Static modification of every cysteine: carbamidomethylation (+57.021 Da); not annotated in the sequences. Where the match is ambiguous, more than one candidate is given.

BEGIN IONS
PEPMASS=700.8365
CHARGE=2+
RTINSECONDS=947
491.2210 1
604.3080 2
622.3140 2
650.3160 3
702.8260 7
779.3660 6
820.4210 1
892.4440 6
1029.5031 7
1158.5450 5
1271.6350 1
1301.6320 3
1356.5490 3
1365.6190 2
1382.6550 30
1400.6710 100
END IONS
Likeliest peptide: ELEHLENTYPR
Match confidence: secure
Mods: none
Error: -10.5 ppm
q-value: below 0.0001
Source protein: NADH-cytochrome b5 reductase (PDIGIT_LOCUS12754, A0A9W4UMU0)
Observed mass: 1399.658 Da
Peaks accounted for: 1400.6710 parent, 1029.5031 y8, 779.3660 y6, 892.4440 y7, 1158.5450 y9, 650.3160 y5, 604.3080 b5-18, 622.3140 b5, 1271.6350 y10, 491.2210 b4-18

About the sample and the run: Organism of origin: Periconia digitata. Experimental condition: strain: Y3 (CNCM I-4278); material: mycelium. Digestion was done with trypsin. Instrument used: timsTOF Pro.